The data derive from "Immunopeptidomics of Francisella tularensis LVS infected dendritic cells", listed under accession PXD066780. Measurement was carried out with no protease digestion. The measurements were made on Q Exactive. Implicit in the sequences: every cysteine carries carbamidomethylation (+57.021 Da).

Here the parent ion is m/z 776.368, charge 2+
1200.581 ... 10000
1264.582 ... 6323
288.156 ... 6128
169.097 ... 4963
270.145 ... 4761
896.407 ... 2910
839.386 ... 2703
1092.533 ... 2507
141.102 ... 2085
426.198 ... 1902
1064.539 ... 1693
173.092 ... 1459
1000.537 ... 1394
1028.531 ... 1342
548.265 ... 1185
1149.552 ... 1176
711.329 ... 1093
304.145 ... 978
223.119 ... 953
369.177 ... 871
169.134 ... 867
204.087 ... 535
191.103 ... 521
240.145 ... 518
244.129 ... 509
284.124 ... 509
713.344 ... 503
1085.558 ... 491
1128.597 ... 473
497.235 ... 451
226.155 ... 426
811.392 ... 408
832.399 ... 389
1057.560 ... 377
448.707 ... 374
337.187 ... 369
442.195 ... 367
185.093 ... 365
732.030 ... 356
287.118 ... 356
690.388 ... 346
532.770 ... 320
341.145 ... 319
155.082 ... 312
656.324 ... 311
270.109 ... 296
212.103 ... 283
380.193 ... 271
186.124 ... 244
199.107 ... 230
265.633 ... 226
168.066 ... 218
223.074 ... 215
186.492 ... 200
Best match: M(ox)RPFYQGPVGDPAT (almost certain, 99%)
Mods: oxidation on M1 | Elemental formula: C69H102N18O21S | Theoretical neutral mass: 1550.7188 Da | Matched intensity: 83% | Bonds covered: 10 of 13 | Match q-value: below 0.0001 | Organism: Mus musculus | Precursor neutral mass: 1550.721 Da | Order not shown by the fragments: M1-R2, P3-F4, A13-T14
Assignments:
y2 191.103
y3 288.156
y7 656.324
y8 713.344
b2 304.145
b4 548.265
b5 711.329
b6 839.386
b7 896.407
b7²⁺ 448.707
b8²⁺ 497.235
b9 1092.533
b10 1149.552
b11 1264.582
y2-H2O 173.092
y3-H2O 270.145
y5-H2O 442.195
b2-CH4SO 240.145
b2-NH3 287.118
b9-CH4SO 1028.531
b10-CH4SO 1085.558
b11-CH4SO 1200.581
a6 811.392
a9 1064.539
int(PA-CO) 141.102
int(GP) 155.082
int(PA) 169.097
int(GDP) 270.109
int(DPA) 284.124
int(GDPA) 341.145
int(PVGD) 369.177